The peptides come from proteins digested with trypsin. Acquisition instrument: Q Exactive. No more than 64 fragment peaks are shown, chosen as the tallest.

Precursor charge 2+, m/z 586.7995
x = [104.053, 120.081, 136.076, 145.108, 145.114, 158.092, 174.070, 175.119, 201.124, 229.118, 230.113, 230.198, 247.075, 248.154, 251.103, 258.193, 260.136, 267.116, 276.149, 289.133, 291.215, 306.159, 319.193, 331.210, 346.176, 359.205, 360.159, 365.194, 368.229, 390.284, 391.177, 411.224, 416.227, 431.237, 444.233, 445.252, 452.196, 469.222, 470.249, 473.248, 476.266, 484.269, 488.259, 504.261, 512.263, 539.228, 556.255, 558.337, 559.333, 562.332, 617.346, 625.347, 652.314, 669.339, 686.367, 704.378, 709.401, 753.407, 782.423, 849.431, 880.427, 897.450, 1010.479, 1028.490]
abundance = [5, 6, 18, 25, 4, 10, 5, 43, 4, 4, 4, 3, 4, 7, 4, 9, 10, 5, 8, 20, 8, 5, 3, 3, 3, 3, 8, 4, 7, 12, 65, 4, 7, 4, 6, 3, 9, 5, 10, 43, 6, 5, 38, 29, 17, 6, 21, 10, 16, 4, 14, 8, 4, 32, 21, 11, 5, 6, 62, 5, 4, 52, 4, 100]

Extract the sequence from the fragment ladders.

Precursor at m/z 586.7995 and 2+, hence neutral mass 1171.584 Da.

y ladder, read from the C-terminal end, beginning with water plus a proton (19.018):
y1 175.119: +156.101 = R
y2 306.159: +131.040 = M
y3 469.222: +163.063 = Y
y4 556.255: +87.033 = S
y5 669.339: +113.084 = L/I
y6 782.423: +113.084 = L/I
y7 897.450: +115.027 = D
Taking the last y ion from MH+ leaves 275.14 = M with the terminal +144.10

b series read N-terminus first; origin at a proton (1.007):
b1 276.149: +275.142 = M with the terminal +144.10
b2 391.177: +115.028 = D
b3 504.261: +113.084 = L/I
b4 617.346: +113.085 = L/I
b5 704.378: +87.032 = S
Mass difference, last b ion to MH+ minus H2O: 450.20 = residues left unassigned

[iTRAQ4plex]-MDILSYMR, calculated mass 1171.585 Da, is the peptide that was matched. The steps do not tell L from I, so the letters chosen there are not shown by the ladders.

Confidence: 99%
Peak identities: 104.053 imm. M, 136.076 imm. Y, 145.108 whole tag, 158.092 y_1-NH3, 175.119 y_1, 201.124 int. LS, 229.118 int. DI, 248.154 a_1, 251.103 int. SY, 276.149 b_1, 289.133 y_2-NH3, 306.159 y_2, 391.177 b_2, 452.196 y_3-NH3, 469.222 y_3, 476.266 a_3, 504.261 b_3, 539.228 y_4-NH3, 556.255 y_4, 617.346 b_4, 652.314 y_5-NH3, 669.339 y_5, 686.367 b_5-H2O, 704.378 b_5, 782.423 y_6, 849.431 b_6-H2O, 880.427 y_7-NH3, 897.450 y_7